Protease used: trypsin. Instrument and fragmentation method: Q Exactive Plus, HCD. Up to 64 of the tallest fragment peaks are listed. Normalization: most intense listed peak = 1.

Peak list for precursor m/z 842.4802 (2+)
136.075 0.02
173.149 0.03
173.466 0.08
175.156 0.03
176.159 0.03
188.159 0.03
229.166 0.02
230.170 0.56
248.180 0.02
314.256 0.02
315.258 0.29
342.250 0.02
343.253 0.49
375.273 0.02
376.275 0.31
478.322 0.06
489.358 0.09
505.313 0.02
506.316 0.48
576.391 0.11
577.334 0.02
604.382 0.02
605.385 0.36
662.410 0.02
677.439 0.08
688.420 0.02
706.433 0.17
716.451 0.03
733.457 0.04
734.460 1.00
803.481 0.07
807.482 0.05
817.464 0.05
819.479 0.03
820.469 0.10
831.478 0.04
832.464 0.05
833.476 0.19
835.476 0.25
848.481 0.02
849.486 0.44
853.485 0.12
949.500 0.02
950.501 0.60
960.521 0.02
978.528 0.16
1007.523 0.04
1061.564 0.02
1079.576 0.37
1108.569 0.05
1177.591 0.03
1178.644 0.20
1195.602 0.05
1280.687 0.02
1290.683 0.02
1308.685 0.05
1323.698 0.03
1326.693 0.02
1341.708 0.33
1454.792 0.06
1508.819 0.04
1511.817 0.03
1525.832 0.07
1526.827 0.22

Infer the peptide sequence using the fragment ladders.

Precursor neutral mass is 1682.946 Da (m/z 842.4802, charge state 2+).

For the y series, read from the C-terminus and start from water plus a proton (19.018):
y1 376.275: +357.257 = K(+229.16)
y2 489.358: +113.083 = L/I
y3 576.391: +87.033 = S
y4 677.439: +101.048 = T
y5 734.460: +57.021 = G
y6 849.486: +115.026 = a mass that would fit D
y7 978.528: +129.042 = E
y8 1079.576: +101.048 = T
y9 1178.644: +99.068 = V
y10 1341.708: +163.064 = Y
Step from the final y ion to the whole peptide (MH+): 342.25 = L/I with the terminal +229.16

b ladder, starting at 1.007 for a proton, read from the N-terminus:
b1 343.253: +342.246 = L/I with the terminal +229.16
b2 506.316: +163.063 = Y
b3 605.385: +99.069 = V
b4 706.433: +101.048 = T
b5 835.476: +129.043 = E
b6 950.501: +115.025 = a mass that would fit D
b7 1007.523: +57.022 = G
b8 1108.569: +101.046 = T
b9 1195.602: +87.033 = S
b10 1308.685: +113.083 = L/I
The last b ion falls 357.26 short of MH+ minus water, which corresponds to K(+229.16)

Partial sequence: [TMT6plex]-LYVTE{115.025}GTSLK[TMT6plex]. Read L as L or I.

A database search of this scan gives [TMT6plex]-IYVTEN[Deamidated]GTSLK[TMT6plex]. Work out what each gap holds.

The gap of 115.025 is N[Deamidated], calculated 115.027.
Whole peptide: calculated 1682.950 Da, measured 1682.946.

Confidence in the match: very high
Interpreted peaks:
136.08  Y immonium
230.17  cleaved tag
315.26  a_1
343.25  b_1
376.28  y_1
478.32  a_2
489.36  y_2
506.32  b_2
576.39  y_3
605.39  b_3
677.44  y_4
688.42  b_4-H2O
706.43  b_4
716.45  y_5-H2O
734.46  y_5
807.48  a_5
817.46  b_5-H2O
831.48  y_6-H2O
832.46  y_6-NH3
833.48  prec-H2O++
835.48  b_5
849.49  y_6
950.50  b_6
960.52  y_7-H2O
978.53  y_7
1007.52  b_7
1061.56  y_8-H2O
1079.58  y_8
1108.57  b_8
1177.59  b_9-H2O
1178.64  y_9
1195.60  b_9
1280.69  a_10
1290.68  b_10-H2O
1308.69  b_10
1323.70  y_10-H2O
1341.71  y_10